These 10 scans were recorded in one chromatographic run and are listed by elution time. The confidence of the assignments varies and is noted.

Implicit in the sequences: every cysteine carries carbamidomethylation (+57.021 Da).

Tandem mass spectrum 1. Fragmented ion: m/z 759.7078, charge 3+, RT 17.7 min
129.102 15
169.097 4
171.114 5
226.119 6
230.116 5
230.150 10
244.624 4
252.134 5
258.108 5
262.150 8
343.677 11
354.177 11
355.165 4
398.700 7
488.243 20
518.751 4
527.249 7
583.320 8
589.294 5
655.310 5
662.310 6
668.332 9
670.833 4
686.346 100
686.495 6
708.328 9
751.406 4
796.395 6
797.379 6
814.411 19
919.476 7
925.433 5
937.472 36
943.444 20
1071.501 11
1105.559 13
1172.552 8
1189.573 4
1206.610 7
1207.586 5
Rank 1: TKPQQPAGEPATQEQPTPESR
How sure: secure, 99%
Elemental formula: C95H153N29O36
Mass error: -0.8 ppm
Precursor neutral mass: 2276.102 Da
Marked peaks:
262.15	y2+ +SR
488.24	y4+ +PE
244.62	y4++
589.29	y5+ +T
686.35	y6+ +P
343.68	y6++
814.41	y7+ +Q
943.44	y8+ +E
1071.50	y9+ +Q
1172.55	y10+ +T
670.83	y12++ +PA
230.15	b2+ +TK
583.32	b5+ +PQQ
751.41	b7+ +PA
937.47	b9+ +GE
1105.56	b11+ +PA
1206.61	b12+ +T
796.40	b15++ +QEQ
668.33	y6-H2O+
797.38	y7-NH3+
398.70	y7-H2O++
925.43	y8-H2O+
527.25	y9-H2O++
662.31	y12-NH3++
919.48	b9-H2O+
1189.57	b12-NH3+
169.10	PA internal
226.12	PQ internal
258.11	QE internal
354.18	PQQ internal

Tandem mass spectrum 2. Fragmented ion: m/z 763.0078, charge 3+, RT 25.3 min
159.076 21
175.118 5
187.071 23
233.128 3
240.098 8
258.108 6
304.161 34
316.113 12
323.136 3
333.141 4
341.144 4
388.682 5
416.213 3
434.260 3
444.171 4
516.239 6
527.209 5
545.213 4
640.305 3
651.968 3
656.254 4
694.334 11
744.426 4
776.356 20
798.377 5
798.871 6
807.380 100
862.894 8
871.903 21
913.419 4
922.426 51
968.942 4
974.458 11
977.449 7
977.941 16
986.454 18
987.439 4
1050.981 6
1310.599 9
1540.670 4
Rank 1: DAEQTEPEQREPTPYPDER
How sure: secure, 99%
Elemental formula: C95H143N27O39
Mass error: -0.9 ppm
Precursor neutral mass: 2286.002 Da
Marked peaks:
175.12	y1+ +R
304.16	y2+ +E
516.24	y4+ +PD
776.36	y6+ +PY
388.68	y6++
974.46	y8+ +PT
694.33	y11++ +QRE
807.38	y13++ +PE
871.90	y14++ +E
922.43	y15++ +T
986.45	y16++ +Q
1050.98	y17++ +E
187.07	b2+ +DA
316.11	b3+ +E
444.17	b4+ +Q
798.38	y13-H2O++
798.87	y13-NH3++
862.89	y14-H2O++
913.42	y15-H2O++
977.45	y16-H2O++
977.94	y16-NH3++
527.21	b5-H2O+
656.25	b6-H2O+
159.08	a2+
240.10	EQ-H2O internal
258.11	EQ internal
640.31	PEQRE internal

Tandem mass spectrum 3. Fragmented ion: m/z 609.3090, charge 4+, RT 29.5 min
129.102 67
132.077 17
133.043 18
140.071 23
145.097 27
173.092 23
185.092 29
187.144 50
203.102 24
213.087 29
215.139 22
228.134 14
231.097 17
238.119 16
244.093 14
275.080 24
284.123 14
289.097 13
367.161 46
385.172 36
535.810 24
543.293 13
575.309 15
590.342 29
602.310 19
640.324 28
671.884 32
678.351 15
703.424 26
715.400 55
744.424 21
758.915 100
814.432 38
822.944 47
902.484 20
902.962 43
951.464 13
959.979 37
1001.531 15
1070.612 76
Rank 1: ETATLNCQSSGSKPAAQLTWRK
How sure: probable, 90%
Elemental formula: C102H168N32O35S
Mass error: -0.1 ppm
Precursor neutral mass: 2433.207 Da
Marked peaks:
590.34	y4+
703.42	y5+ +L
1070.61	y9+
535.81	y9++
671.88	y12++ +GSK
715.40	y13++ +S
758.92	y14++ +S
822.94	y15++ +Q
902.96	y16++ +C
602.31	y16+++
959.98	y17++ +N
640.32	y17+++
231.10	b2+ +ET
129.10	y1-H2O+
814.43	y15-NH3++
951.46	y17-NH3++
213.09	b2-H2O+
284.12	b3-H2O+
385.17	b4-H2O+
203.10	a2+
145.10	TA-CO internal
173.09	TA internal
187.14	TL-CO internal
215.14	TL internal
228.13	LN internal
275.08	NC internal
289.10	CQ internal
133.04	imm C(cam)

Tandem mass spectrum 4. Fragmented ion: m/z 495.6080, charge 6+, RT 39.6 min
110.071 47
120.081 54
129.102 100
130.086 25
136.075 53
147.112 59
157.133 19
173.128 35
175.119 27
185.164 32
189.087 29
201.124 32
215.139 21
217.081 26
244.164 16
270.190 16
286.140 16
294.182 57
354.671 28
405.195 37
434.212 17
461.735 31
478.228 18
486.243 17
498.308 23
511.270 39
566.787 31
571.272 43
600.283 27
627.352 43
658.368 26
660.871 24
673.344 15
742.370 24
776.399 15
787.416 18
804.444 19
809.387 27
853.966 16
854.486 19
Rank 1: LSEELSGGRLKPKPIDVQVITHHMQR
How sure: probable, 90%
Elemental formula: C129H218N40O38S
Mass error: -1.1 ppm
Precursor neutral mass: 2967.604 Da
Marked peaks:
175.12	y1+ +R
434.21	y3+ +MQ
571.27	y4+ +H
286.14	y4++
354.67	y5++ +H
809.39	y6+ +T
405.20	y6++
461.74	y7++ +I
511.27	y8++ +V
787.42	y13++
201.12	b2+ +LS
566.79	y9-NH3++
673.34	y11-H2O++
173.13	a2+
110.07	imm H

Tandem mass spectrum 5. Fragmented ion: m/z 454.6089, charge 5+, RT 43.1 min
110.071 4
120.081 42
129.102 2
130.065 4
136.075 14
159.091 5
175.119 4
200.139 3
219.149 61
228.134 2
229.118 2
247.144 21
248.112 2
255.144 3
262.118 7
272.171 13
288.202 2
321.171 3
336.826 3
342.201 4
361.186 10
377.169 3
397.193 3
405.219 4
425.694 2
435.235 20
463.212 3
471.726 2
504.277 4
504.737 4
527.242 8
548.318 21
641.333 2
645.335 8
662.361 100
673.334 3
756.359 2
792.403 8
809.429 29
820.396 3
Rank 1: SQHERDPWYQWDHSELR
How sure: probable, 90%
Elemental formula: C100H137N31O31
Mass error: -0.7 ppm
Precursor neutral mass: 2268.008 Da
Marked peaks:
175.12	y1+ +R
288.20	y2+ +L
504.28	y4+ +SE
641.33	y5+ +H
321.17	y5++
756.36	y6+ +D
471.73	y7++ +W
377.17	b6++
425.69	b7++ +P
463.21	y7-NH3++
527.24	y8-NH3++
110.07	imm H
136.08	imm Y
159.09	imm W
Likely co-fragmented peptide: VFNLYPR (2+, m/z 454.75): b2+ 247.14, y2+ 272.17, b3+ 361.19, y3+ 435.24, y4+ 548.32, y5+ 662.36, y6+ 809.43

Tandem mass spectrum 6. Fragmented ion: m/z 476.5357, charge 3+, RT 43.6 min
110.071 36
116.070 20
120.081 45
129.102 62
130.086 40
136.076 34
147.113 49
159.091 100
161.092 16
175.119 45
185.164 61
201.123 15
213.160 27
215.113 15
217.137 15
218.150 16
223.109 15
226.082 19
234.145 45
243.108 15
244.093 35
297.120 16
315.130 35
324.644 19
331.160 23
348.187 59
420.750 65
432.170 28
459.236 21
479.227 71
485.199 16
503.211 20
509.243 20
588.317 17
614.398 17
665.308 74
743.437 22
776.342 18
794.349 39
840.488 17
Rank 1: STNEAMEWMNSK
How sure: secure, 99%
Elemental formula: C58H90N16O22S2
Mass error: -0.3 ppm
Precursor neutral mass: 1426.585 Da
Marked peaks:
147.11	y1+ +K
234.15	y2+ +S
348.19	y3+ +N
479.23	y4+ +M
665.31	y5+ +W
794.35	y6+ +E
432.17	b4+
503.21	b5+ +A
129.10	y1-H2O+
130.09	y1-NH3+
331.16	y3-NH3+
324.64	y5-NH3++
776.34	y6-H2O+
485.20	b5-H2O+
161.09	a2+
226.08	NE-H2O internal
244.09	NE internal
297.12	NEA-H2O internal
315.13	NEA internal
159.09	imm W

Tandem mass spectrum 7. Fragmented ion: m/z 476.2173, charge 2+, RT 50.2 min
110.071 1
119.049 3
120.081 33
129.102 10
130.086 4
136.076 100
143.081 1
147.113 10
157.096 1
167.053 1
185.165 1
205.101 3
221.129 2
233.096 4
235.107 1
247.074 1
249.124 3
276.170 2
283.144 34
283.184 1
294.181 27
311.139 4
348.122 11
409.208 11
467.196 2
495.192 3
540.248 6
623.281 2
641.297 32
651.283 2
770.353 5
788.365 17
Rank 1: YFTMDFK
How sure: secure, 99%
Elemental formula: C46H62N8O12S
Mass error: -0.8 ppm
Precursor neutral mass: 950.420 Da
Marked peaks:
147.11	y1+ +K
294.18	y2+ +F
409.21	y3+ +D
540.25	y4+ +M
641.30	y5+ +T
788.37	y6+ +F
311.14	b2+ +YF
129.10	y1-H2O+
130.09	y1-NH3+
276.17	y2-H2O+
623.28	y5-H2O+
770.35	y6-H2O+
283.14	a2+
205.10	TM-CO internal
221.13	FT-CO internal
233.10	TM internal
247.07	MD internal
249.12	FT internal
348.12	TMD internal
495.19	FTMD internal
120.08	imm F
136.08	imm Y

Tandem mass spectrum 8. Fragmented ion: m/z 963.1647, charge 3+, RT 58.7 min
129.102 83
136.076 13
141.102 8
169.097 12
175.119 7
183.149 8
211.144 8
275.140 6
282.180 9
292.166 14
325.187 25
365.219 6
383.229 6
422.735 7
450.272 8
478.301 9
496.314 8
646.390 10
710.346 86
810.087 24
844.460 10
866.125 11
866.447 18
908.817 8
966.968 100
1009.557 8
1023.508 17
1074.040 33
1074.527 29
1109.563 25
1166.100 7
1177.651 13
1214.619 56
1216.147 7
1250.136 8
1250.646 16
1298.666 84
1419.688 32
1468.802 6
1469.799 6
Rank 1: YKPAPLATLPSTLDPAEYDVSPETRR
How sure: probable, 90%
Elemental formula: C129H203N33O42
Mass error: -1.4 ppm
Precursor neutral mass: 2886.472 Da
Marked peaks:
175.12	y1+ +R
844.46	y7+
422.74	y7++
1419.69	y12+
710.35	y12++
966.97	y17++
1023.51	y18++ +L
1074.04	y19++ +T
1109.56	y20++ +A
1166.10	y21++ +L
1214.62	y22++ +P
1250.14	y23++ +A
1298.67	y24++ +P
908.82	y25+++ +K
292.17	b2+ +YK
1468.80	b14+
275.14	b2-NH3+
141.10	PA-CO internal
169.10	PA internal
183.15	PL-CO internal
211.14	PL internal
282.18	APL internal
383.23	PLAT internal
450.27	PAPLA internal
496.31	PLATL internal
136.08	imm Y
1250.65	y23++ 13C
1469.80	b14+ 13C

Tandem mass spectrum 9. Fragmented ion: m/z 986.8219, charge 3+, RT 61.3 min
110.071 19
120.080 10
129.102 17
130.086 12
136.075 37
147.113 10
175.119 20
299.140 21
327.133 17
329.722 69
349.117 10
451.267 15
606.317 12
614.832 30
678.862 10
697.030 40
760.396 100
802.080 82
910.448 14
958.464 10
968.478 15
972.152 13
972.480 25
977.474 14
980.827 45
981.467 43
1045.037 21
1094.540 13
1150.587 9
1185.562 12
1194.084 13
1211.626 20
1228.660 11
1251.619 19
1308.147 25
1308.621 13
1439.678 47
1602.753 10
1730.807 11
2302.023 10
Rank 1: YYLDSLDRIGAGDYQPTEQDILRTR
How sure: probable, 90%
Elemental formula: C129H200N36O44
Mass error: -2.7 ppm
Precursor neutral mass: 2957.444 Da
Marked peaks:
175.12	y1+ +R
329.72	y5++
451.27	y7++ +QD
1228.66	y10+ +PTE
614.83	y10++
678.86	y11++ +Q
760.40	y12++ +Y
910.45	y16++
1045.04	y18++ +RI
327.13	b2+ +YY
1439.68	b13+
1602.75	b14+ +Y
1730.81	b15+ +Q
1211.63	y10-NH3+
606.32	y10-NH3++
958.46	y17-NH3++
1150.59	y20-NH3++
1194.08	y21-NH3++
1251.62	y22-NH3++
1308.15	y23-NH3++
299.14	a2+
980.83	prec-H2O+++
136.08	imm Y

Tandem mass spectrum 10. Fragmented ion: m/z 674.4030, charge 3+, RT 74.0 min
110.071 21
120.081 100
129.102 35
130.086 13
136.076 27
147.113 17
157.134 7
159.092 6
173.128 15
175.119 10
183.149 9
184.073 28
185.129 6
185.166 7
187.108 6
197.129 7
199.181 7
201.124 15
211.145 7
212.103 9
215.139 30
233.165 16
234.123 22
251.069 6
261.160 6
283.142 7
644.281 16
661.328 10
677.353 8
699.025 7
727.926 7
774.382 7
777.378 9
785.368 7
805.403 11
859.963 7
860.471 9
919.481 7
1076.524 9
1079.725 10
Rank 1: VSGFFLFGSPLGLVLALRK
How sure: uncertain, 60%
Alternatives: LTALQVRLEHLQEKTLK via the M+1 peak [outside chance, 5%]
Precursor neutral mass: 2020.187 Da
Marked peaks, taking the likeliest candidate:
147.11	y1+ +K
1079.73	y10+
187.11	b2+ +VS
129.10	y1-H2O+
130.09	y1-NH3+
120.08	imm F

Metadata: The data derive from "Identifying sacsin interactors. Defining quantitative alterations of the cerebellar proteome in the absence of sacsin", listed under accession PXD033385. Species listed for the study: Homo sapiens and Mus musculus. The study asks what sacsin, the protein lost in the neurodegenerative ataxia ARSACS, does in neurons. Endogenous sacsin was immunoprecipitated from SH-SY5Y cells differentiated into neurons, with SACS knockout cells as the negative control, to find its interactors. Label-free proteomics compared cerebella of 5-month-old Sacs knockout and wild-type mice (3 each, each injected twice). Digestion protease: trypsin. Precursor fragmentation: HCD.